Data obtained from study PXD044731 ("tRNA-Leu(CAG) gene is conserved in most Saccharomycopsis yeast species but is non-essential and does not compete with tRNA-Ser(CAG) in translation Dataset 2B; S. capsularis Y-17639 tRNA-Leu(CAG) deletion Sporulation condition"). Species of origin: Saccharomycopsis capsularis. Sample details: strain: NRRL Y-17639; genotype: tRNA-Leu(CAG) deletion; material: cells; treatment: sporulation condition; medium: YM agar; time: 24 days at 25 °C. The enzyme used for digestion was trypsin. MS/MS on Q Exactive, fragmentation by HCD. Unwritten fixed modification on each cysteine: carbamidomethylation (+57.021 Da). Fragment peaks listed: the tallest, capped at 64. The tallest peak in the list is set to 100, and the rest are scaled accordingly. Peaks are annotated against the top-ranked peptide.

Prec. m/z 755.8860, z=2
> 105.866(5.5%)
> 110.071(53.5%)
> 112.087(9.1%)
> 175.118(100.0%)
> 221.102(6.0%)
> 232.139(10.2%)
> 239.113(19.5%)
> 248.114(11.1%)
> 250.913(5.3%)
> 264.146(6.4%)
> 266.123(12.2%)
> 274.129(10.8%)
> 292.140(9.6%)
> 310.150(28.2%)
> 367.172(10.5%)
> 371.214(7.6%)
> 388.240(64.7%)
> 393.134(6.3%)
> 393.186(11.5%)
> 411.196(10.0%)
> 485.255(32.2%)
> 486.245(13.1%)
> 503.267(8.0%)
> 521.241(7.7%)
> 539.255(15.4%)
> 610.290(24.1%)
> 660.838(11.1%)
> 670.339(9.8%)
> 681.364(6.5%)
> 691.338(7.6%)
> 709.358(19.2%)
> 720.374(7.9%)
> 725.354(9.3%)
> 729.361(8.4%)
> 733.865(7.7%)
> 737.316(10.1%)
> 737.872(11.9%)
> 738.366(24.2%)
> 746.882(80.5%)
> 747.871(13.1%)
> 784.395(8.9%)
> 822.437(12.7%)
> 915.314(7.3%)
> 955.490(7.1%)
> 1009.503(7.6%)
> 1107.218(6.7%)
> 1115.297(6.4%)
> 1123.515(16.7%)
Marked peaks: 110.071 is imm. H, 112.087 is imm. R-NH3, 175.118 is y1+, 221.102 is int(TH-H2O), 239.113 is int(TH), 292.140 is b3-H2O+, 310.150 is b3+, 367.172 is int(HTQ), 371.214 is y3-NH3+, 388.240 is y3+, 393.186 is b4-H2O+, 411.196 is b4+, 485.255 is y4-H2O+, 486.245 is y4-NH3+, 503.267 is y4+, 521.241 is b5-H2O+, 539.255 is b5+, 610.290 is b6+, 660.838 is y12-H2O++, 681.364 is a7+, 709.358 is b7+, 720.374 is y13++, 746.882 is precursor-H2O++, 784.395 is y7-H2O+, 822.437 is b8+, 955.490 is y9-NH3+, 1123.515 is b11+
Peptide call: ATHTQAVLGEN(deam)GRR, probability 0.99
PTMs: deamidation on N11 | Monoisotopic mass: 1509.7648 Da | Precursor error: -4.9 ppm | Bond coverage: 10 of 13 | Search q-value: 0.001 | Precursor neutral mass: 1509.757 Da